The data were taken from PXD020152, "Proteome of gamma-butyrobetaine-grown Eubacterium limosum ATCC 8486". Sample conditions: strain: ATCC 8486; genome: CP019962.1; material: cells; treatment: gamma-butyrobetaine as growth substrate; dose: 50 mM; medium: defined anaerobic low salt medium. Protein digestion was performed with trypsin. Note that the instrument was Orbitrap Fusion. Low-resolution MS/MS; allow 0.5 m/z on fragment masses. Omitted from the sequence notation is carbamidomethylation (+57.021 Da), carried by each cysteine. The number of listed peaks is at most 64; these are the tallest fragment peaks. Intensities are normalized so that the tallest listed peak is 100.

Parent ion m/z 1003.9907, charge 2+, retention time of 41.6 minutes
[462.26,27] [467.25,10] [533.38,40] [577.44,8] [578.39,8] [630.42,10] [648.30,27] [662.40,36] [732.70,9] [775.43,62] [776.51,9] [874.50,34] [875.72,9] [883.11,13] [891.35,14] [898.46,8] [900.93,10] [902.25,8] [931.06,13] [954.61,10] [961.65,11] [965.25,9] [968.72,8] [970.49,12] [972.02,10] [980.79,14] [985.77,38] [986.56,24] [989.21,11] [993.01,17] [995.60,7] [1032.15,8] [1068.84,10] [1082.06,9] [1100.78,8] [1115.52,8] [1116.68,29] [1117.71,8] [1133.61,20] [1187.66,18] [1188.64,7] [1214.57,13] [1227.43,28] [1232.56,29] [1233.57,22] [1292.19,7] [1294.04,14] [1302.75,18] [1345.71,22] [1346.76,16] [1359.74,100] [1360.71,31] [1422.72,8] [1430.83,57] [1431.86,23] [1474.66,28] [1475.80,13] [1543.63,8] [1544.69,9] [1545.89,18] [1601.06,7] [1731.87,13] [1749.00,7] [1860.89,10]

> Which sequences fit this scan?
GADYGLAGDALEVLEAWEK (almost certain, 99%)

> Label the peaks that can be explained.
462.26	y3 +WEK
533.38	y4 +A
662.40	y5 +E
775.43	y6 +L
874.50	y7 +V
1116.68	y9 +LE
1187.66	y10 +A
1302.75	y11 +D
1359.74	y12 +G
1430.83	y13 +A
1601.06	y15 +GL
577.44	b6
648.30	b7 +A
891.35	b10 +GDA
1133.61	b12 +LE
1232.56	b13 +V
1345.71	b14 +L
1474.66	b15 +E
1545.89	b16 +A
1731.87	b17 +W
1860.89	b18 +E
630.42	b7-H2O
1115.52	b12-H2O
1214.57	b13-H2O
776.51	y6 iso1
1117.71	y9 iso1
1188.64	y10 iso1
1233.57	b13 iso1
1346.76	b14 iso1
1360.71	y12 iso1
1431.86	y13 iso1
1475.80	b15 iso1